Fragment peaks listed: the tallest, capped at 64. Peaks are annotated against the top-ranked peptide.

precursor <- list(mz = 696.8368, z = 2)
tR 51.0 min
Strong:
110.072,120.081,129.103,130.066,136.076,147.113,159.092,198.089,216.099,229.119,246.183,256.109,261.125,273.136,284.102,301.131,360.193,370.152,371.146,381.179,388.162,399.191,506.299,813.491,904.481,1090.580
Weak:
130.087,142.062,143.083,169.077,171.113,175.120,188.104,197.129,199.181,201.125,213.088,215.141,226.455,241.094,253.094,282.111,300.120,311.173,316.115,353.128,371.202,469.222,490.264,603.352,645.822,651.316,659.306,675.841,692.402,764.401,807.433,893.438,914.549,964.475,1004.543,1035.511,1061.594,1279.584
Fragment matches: 120.081 is imm(F), 175.120 is y1, 201.125 is a2, 229.119 is b2, 651.316 is y5, 764.401 is y6, 893.438 is y7, 964.475 is y8, 1035.511 is y9, 1279.584 is y11
Candidate: IDEAAELFEEAR (90%)
Chemical formula: C60H93N15O23 | Precursor mass error: +1.6 ppm | Precursor neutral mass: 1391.659 Da

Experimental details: Proteins were subjected to digestion with trypsin. Fragmentation was carried out by HCD.